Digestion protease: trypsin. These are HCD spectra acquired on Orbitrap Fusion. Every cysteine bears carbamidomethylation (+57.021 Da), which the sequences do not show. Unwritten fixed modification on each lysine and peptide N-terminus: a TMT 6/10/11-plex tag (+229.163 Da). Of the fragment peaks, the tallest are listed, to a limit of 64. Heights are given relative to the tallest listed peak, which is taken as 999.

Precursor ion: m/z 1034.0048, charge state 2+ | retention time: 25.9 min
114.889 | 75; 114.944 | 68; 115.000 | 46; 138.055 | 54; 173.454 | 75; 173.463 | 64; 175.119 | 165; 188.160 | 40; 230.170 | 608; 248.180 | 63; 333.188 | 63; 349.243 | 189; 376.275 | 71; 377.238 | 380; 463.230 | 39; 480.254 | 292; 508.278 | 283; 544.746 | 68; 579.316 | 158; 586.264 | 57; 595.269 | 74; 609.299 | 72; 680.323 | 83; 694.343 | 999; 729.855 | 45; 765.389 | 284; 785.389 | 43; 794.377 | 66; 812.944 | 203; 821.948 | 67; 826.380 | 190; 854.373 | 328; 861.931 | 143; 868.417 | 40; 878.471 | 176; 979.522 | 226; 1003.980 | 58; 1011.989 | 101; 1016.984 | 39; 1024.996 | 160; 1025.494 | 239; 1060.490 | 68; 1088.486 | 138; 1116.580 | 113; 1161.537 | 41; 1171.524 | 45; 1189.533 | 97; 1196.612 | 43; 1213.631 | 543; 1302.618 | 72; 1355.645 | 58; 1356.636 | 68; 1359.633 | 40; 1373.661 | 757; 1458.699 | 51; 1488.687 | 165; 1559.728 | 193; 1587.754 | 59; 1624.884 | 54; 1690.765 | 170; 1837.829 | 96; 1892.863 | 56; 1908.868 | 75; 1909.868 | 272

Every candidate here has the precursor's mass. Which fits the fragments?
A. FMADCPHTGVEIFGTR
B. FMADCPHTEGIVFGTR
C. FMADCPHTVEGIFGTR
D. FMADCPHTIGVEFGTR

D, which is FMADCPHTIGVEFGTR. Number of matched b and y ions: 22 for A, 22 for B, 22 for C and 28 for D.

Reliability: 0.99
Peak annotations: 175.119 y1+, 230.170 tag ion, 333.188 y3+, 349.243 a1+, 377.238 b1+, 463.230 y4-NH3+, 480.254 y4+, 508.278 b2+, 579.316 b3+, 586.264 b8-H2O++, 595.269 b8++, 609.299 y5+, 680.323 b10++, 694.343 b4+, 729.855 b11++, 765.389 y7+, 794.377 b12++, 826.380 a5+, 854.373 b5+, 878.471 y8+, 979.522 y9+, 1024.996 parent-H2O++, 1025.494 parent-NH3++, 1060.490 a7+, 1088.486 b7+, 1116.580 y10+, 1161.537 a8+, 1171.524 b8-H2O+, 1189.533 b8+, 1196.612 y11-NH3+, 1213.631 y11+, 1302.618 b9+, 1355.645 y12-H2O+, 1356.636 y12-NH3+, 1359.633 b10+, 1373.661 y12+, 1458.699 b11+, 1488.687 y13+, 1559.728 y14+, 1587.754 b12+, 1690.765 y15+